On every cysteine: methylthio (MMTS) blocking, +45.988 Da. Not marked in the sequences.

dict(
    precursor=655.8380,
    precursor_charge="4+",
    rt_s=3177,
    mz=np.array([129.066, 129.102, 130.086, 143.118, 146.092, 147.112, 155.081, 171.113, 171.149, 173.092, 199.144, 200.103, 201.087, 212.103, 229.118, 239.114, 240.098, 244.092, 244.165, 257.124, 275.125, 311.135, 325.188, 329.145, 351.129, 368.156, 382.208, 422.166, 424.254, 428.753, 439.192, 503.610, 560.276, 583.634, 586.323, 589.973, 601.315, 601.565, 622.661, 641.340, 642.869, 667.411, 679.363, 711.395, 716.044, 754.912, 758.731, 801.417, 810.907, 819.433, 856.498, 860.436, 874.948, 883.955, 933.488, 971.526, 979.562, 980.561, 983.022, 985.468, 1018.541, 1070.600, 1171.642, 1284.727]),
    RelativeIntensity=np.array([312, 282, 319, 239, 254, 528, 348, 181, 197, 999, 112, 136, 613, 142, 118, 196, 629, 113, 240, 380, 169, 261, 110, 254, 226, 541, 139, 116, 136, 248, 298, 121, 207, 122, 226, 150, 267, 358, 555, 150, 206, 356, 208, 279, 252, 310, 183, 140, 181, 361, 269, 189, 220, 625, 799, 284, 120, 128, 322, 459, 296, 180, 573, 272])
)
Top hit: AEQQQAVVEESHLTVDTNRPAAVK
Posterior probability: 0.99
Chemical formula: C110H182N34O40 | Theoretical neutral mass: 2619.3253 Da | Precursor error: -0.9 ppm | Bond coverage: 15 of 23 | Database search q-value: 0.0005 | From protein: Uncharacterized protein (AXG93_4129s1180, A0A176VES5) | Protein positions: 533-556 | Taxon: Marchantia polymorpha | Measured neutral mass: 2619.323 Da | Order taken from the database: A1-E2, T17-V23
Explained peaks: 173.092: a2; 933.488: y17++; 883.955: y16++; 201.087: b2; 1171.642: y11; 622.661: y17+++; 147.112: y1; 257.124: internal QQ; 819.433: y15++; 983.022: y18++; 130.086: y1-NH3; 754.912: y14++; 439.192: b4-H2O; 1018.541: y19++; 971.526: y9; 129.102: y1-H2O; 711.395: y13++; 1284.727: y12; 856.498: y8; 311.135: b3-H2O; 329.145: b3; 428.753: y8++; 143.118: internal AV-CO; 586.323: y11++; 874.948: y16-H2O++; 679.363: y19+++; 642.869: y12++; 171.149: internal VV-CO; 171.113: internal AV; 1070.600: y10; 200.103: internal QA; 503.610: y14+++; 229.118: internal VE; 199.144: internal VV

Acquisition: This one is from Marchantia polymorpha. The peptides come from proteins digested with trypsin. For these measurements the instrument was Orbitrap Exploris 480 and fragmentation was done by HCD.